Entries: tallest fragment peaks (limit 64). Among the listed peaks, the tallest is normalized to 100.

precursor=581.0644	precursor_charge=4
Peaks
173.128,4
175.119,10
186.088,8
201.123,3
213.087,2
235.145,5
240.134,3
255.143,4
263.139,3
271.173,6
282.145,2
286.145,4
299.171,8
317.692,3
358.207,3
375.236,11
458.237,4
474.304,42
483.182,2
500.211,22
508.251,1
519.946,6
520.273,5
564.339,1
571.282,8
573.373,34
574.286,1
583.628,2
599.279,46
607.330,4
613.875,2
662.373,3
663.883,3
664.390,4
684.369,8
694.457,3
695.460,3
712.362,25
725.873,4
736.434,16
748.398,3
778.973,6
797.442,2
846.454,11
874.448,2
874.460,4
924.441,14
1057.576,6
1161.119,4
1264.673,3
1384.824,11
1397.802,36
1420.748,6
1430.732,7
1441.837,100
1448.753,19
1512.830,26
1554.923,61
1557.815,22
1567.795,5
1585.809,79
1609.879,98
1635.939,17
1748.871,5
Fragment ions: 175.119 y1 | 375.236 y3 | 474.304 y4 | 573.373 y5 | 736.434 y6 | 1057.576 y9 | 663.883 y11^2 | 1397.802 y12 | 1512.830 y13 | 1609.879 y14 | 500.211 b4 | 599.279 b5 | 712.362 b6 | 924.441 b8 | 1264.673 b11 | 1448.753 b13 | 1585.809 b14 | 1748.871 b15 | 583.628 b15^3 | 271.173 y2-NH3 | 358.207 y3-NH3 | 748.398 y13-NH3^2 | 483.182 b4-NH3 | 1430.732 b13-H2O | 1567.795 b14-H2O | 571.282 a5 | 684.369 a6 | 1420.748 a13 | 1557.815 a14 | 1161.119 prec^2 | 173.128 int. SL-CO | 201.123 int. SL | 213.087 int. PD | 235.145 int. YV-CO | 263.139 int. YV | 664.390 y11^2+i
Best candidate: [+42.0106]-ADRDVLPDAIRPSHYVVSLR
Match confidence: 0.99
Error: -0.1 ppm
Intensity explained: 68%
Backbone bonds with an ion: 13 of 19
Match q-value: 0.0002
Observed mass: 2320.228 Da

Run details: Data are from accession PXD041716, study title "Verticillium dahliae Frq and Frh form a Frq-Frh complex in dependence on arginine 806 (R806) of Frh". Origin (species): Verticillium dahliae JR2. Conditions of this sample: strain: JR2; material: mycelium; medium: simulated xylem medium; time: 2 days; extract: GFP pull-down eluate. The digesting enzyme was trypsin. Instrument: Q Exactive HF. Fragments with a clear isotope pattern were recalculated as singly charged ions.